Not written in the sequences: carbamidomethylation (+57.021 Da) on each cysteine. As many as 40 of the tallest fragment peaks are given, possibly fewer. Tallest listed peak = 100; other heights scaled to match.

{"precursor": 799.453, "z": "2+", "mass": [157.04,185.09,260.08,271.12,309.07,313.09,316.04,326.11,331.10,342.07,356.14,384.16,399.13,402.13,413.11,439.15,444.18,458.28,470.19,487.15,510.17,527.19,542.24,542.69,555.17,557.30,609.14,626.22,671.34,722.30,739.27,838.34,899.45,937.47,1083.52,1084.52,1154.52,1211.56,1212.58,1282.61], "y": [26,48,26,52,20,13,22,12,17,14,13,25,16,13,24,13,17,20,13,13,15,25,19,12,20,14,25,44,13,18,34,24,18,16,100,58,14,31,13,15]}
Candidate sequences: {"ALMAGAPSVENVLVVK": "99%"}
Elemental formula: C71H124N18O21S
Calculated mass: 1596.8909 Da
Explained intensity: 47%
Bond coverage: 9 of 15
Taxon: Trichodesmium erythraeum
Stretches of unproven order: A1-L2, P7-S8, V9-E10, L13-K16
Labelled peaks: 157.04 -> a2 | 185.09 -> b2 | 316.04 -> b3 | 444.18 -> b5 | 458.28 -> y4 | 487.15 -> a6 | 542.24 -> y10^2+ | 557.30 -> y5 | 671.34 -> y6 | 899.45 -> y8 | 1083.52 -> y10 | 1084.52 -> y10 isotope | 1154.52 -> y11 | 1211.56 -> y12 | 1212.58 -> y12 isotope | 1282.61 -> y13

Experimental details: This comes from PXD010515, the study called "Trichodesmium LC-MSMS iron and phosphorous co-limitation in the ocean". The specimen is from Trichodesmium erythraeum IMS101. Experimental condition: strain: IMS101. The digest was prepared with trypsin. Run on Orbitrap Fusion. Expect fragment mass errors of up to 0.5 m/z.